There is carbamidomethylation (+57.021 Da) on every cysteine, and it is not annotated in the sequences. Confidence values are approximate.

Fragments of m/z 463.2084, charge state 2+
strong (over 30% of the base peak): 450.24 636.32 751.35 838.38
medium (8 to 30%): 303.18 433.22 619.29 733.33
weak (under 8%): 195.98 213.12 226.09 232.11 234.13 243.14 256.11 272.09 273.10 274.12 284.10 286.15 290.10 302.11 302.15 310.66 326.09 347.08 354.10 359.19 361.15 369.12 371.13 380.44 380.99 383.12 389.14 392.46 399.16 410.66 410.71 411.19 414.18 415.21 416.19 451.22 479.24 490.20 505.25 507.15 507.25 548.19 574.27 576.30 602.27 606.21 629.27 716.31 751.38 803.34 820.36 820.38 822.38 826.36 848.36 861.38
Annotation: 303.18 (y2 +QR), 450.24 (y3 +F), 636.32 (y4 +W), 751.35 (y5 +D), 838.38 (y6 +S), 290.10 (b3 +SSD), 286.15 (y2-NH3), 433.22 (y3-NH3), 619.29 (y4-NH3), 272.09 (b3-H2O), 274.12 (DW-CO internal), 302.11 (DW internal)
Potential peptides: {"SSDWFQR": 0.99}
Chemical formula: C41H56N12O13 | Calculated mass: 924.4090 Da | Precursor error: -7.3 ppm | Bonds covered: 5 of 6 | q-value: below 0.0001 | Neutral mass: 924.402 Da

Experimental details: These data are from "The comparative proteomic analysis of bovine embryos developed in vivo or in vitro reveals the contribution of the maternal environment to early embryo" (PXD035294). The material is from Bos taurus. Digestion protease: trypsin. The peptides were measured on timsTOF.